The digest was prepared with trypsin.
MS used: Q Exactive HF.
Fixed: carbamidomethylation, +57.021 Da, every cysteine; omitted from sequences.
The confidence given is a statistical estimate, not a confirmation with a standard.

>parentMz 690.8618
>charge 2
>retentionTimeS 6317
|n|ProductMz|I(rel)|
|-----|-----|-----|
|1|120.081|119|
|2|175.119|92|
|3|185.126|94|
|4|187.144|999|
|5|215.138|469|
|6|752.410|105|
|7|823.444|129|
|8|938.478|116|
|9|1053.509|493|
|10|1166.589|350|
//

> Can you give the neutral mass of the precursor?
It comes to 1379.709 Da, via (m/z − 1.00728) × 2.

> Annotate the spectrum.
m/z 187.144: a2
m/z 1053.509: y9
m/z 215.138: b2
m/z 1166.589: y10
m/z 823.444: y7
m/z 120.081: Imm-F
m/z 938.478: y8
m/z 752.410: y6
m/z 175.119: y1

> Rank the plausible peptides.
- TLIDDASMVLFR, 99%

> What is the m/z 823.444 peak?
The ion observed at m/z 823.444 is y7. It represents the last 7 residues (ASMVLFR), charge 1+.